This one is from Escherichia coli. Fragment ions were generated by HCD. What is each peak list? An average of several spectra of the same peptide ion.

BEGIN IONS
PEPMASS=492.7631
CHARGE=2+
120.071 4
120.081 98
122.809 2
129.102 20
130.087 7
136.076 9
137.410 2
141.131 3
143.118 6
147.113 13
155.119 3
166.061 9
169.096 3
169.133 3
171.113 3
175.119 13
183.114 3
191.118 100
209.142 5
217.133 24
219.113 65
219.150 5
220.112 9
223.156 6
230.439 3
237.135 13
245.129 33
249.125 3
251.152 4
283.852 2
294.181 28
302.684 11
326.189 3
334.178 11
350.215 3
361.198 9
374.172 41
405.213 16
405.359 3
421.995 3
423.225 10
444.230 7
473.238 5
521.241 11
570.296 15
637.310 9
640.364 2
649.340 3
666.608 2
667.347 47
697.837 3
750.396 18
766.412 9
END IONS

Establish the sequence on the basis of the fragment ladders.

The precursor, m/z 492.7631 with charge state 2+, has neutral mass 983.512 Da.

y series (read from the C-terminus; start 19.018, water plus a proton):
y1 147.113: +128.095 = K
y2 294.181: +147.068 = F
y3 423.225: +129.044 = E
y4 570.296: +147.071 = F
y5 667.347: +97.051 = P
y6 766.412: +99.065 = V
Last y ion to whole peptide (MH+): 218.11 = a gap that could be A + F

Combined: <gap 218.11>VPFEFK. These steps give only the mass of each gap.

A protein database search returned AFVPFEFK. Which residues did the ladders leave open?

The gap of 218.11 is AF, calculated 218.106.
Whole peptide: calculated 983.512 Da, measured 983.512.

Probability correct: 99%
Marked peaks: 147.113: y1, 294.181: y2, 423.225: y3, 570.296: y4, 667.347: y5, 334.178: y5(2+), 766.412: y6, 219.113: b2, 129.102: y1-H2O, 130.087: y1-NH3, 405.213: y3-H2O, 649.340: y5-H2O, 191.118: a2, 217.133: internal PF-CO, 245.129: internal PF, 374.172: internal PFE, 473.238: internal VPFE, 521.241: internal PFEF, 120.081: immonium F, 220.112: b2 iso1